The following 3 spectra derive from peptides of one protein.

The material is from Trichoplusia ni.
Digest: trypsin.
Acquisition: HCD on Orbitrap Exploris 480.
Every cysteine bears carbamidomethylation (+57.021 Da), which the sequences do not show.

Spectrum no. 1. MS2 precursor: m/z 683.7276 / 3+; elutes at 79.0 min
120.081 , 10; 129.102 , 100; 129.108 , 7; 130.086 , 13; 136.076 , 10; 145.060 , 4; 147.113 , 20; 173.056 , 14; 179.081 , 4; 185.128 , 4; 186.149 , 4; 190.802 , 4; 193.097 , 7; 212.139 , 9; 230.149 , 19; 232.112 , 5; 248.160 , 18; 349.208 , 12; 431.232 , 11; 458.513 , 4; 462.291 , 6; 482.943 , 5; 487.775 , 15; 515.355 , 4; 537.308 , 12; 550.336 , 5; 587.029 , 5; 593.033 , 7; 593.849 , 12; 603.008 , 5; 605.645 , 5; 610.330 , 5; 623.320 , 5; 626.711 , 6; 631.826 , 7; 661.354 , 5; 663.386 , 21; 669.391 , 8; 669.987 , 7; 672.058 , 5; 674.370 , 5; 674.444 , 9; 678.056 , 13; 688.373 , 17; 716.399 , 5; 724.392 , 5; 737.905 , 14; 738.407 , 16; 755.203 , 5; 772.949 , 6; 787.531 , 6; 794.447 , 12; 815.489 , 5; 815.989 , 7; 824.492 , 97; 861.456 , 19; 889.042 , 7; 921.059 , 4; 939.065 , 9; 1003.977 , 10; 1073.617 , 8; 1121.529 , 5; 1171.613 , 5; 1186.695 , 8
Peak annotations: 147.113 y1+ +K | 248.160 y2+ +T | 349.208 y3+ +T | 462.291 y4+ +I | 674.444 y6+ +VI | 787.531 y7+ +L | 824.492 y14++ | 939.065 y16++ +TK | 173.056 b1+ +[Carbamyl]-E | 631.826 b10++ | 688.373 b11++ +L | 737.905 b12++ +V | 794.447 b13++ +I | 129.102 y1-H2O+ | 130.086 y1-NH3+ | 230.149 y2-H2O+ | 815.489 y14-H2O++ | 623.320 b10-NH3++ | 145.060 a1+ | 678.056 p-NH3+++ | 738.407 b12++ isotope | 815.989 y14-H2O++ isotope
Rank 1: [Carbamyl]-ETKPVEREIHLVIITTK
P(correct): 90%

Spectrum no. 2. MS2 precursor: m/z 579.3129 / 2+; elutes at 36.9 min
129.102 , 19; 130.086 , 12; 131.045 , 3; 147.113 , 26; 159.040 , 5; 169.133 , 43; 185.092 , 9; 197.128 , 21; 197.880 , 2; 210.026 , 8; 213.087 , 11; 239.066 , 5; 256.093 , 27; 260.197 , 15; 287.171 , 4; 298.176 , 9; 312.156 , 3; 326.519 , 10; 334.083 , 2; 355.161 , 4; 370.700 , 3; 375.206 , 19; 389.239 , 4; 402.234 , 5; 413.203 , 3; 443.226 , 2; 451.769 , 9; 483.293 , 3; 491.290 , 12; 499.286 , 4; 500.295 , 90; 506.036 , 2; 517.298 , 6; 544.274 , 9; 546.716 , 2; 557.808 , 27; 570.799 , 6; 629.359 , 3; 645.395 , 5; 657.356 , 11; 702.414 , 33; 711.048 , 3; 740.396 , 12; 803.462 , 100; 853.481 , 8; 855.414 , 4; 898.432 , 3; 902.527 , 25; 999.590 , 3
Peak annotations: 147.113 y1+ +K | 260.197 y2+ +L | 389.239 y3+ +E | 517.298 y4+ +Q | 645.395 y5+ +K | 702.414 y6+ +G | 803.462 y7+ +T | 402.234 y7++ | 902.527 y8+ +V | 451.769 y8++ | 999.590 y9+ +P | 500.295 y9++ | 159.040 b1+ +[Carbamyl]-D | 256.093 b2+ +P | 355.161 b3+ +V | 898.432 b8+ | 129.102 y1-H2O+ | 130.086 y1-NH3+ | 499.286 y4-H2O+ | 491.290 y9-H2O++ | 131.045 a1+ | 570.799 p-NH3++ | 169.133 int(PV-CO) | 197.128 int(PV) | 287.171 int(TGK) | 298.176 int(PVT) | 443.226 int(GKQE) | 483.293 int(PVTGK)
Rank 1: [Carbamyl]-DPVTGKQELK
P(correct): 85%
Alternative assignments: anything else (15%)

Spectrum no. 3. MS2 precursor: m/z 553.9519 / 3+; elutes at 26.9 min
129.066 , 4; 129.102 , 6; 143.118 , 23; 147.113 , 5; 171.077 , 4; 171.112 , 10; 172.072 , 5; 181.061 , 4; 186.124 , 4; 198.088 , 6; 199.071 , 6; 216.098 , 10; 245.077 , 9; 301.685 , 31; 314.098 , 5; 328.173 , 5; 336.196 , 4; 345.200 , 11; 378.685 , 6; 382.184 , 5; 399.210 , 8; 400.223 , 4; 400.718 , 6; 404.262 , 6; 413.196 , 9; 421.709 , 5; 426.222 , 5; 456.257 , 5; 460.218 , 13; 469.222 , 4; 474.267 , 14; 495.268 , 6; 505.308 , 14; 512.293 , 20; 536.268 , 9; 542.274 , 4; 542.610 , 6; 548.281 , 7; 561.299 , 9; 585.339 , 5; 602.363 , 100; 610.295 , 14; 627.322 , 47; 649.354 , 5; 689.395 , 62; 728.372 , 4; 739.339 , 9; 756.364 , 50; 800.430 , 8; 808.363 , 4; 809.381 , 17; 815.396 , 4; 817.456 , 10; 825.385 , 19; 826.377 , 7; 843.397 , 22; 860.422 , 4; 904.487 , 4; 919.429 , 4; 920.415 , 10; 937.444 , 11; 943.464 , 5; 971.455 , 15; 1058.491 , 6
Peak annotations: 147.113 y1+ +K | 404.262 y3+ +TR | 505.308 y4+ +T | 602.363 y5+ +P | 301.685 y5++ | 689.395 y6+ +S | 345.200 y6++ | 817.456 y7+ +Q | 904.487 y8+ +S | 172.072 b1+ +[Carbamyl]-Q | 328.173 b2+ +R | 399.210 b3+ +A | 512.293 b4+ +L | 627.322 b5+ +D | 756.364 b6+ +E | 378.685 b6++ | 843.397 b7+ +S | 971.455 b8+ +Q | 1058.491 b9+ +S | 129.102 y1-H2O+ | 585.339 y5-NH3+ | 336.196 y6-H2O++ | 800.430 y7-NH3+ | 400.223 y7-H2O++ | 400.718 y7-NH3++ | 382.184 b3-NH3+ | 495.268 b4-NH3+ | 610.295 b5-NH3+ | 739.339 b6-NH3+ | 825.385 b7-H2O+ | 826.377 b7-NH3+ | 413.196 b7-H2O++ | 728.372 a6+ | 815.396 a7+ | 943.464 a8+ | 548.281 p-NH3+++ | 198.088 int(SQ-H2O) | 216.098 int(SQ) | 245.077 int(DE) | 456.257 int(RALD)
Rank 1: [Carbamyl]-QRALDESQSPTTRK
P(correct): 90%

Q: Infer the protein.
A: Protein 4.1 homolog isoform X1 (LOC113494423, A0A7E5VJS5).